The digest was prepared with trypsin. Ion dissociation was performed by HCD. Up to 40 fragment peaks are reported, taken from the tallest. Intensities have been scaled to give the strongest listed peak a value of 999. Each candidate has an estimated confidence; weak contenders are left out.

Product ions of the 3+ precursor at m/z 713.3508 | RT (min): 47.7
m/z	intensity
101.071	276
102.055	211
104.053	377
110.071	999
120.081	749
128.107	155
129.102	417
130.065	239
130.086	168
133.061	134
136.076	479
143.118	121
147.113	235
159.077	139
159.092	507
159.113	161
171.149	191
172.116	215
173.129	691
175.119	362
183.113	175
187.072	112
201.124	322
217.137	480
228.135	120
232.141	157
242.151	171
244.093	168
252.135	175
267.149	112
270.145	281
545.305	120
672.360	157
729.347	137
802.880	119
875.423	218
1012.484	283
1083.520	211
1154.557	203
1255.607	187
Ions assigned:
175.12: y1 +R
545.31: y4 +ELQ
875.42: y7 +TND
1012.48: y8 +H
1083.52: y9 +A
1154.56: y10 +A
1255.61: y11 +T
729.35: y13++ +AM
802.88: y14++ +F
201.12: b2 +VT
183.11: b2-H2O
270.15: b3-H2O
173.13: a2
242.15: int. LQ
101.07: imm(Q)
102.06: imm(E)
104.05: imm(M)
110.07: imm(H)
120.08: imm(F)
Call: VTSVFFAMTAAHTNDELQR, probability 99%
Modified residues: none | Intensity explained: 57% | Backbone bonds with an ion: 10 of 18 | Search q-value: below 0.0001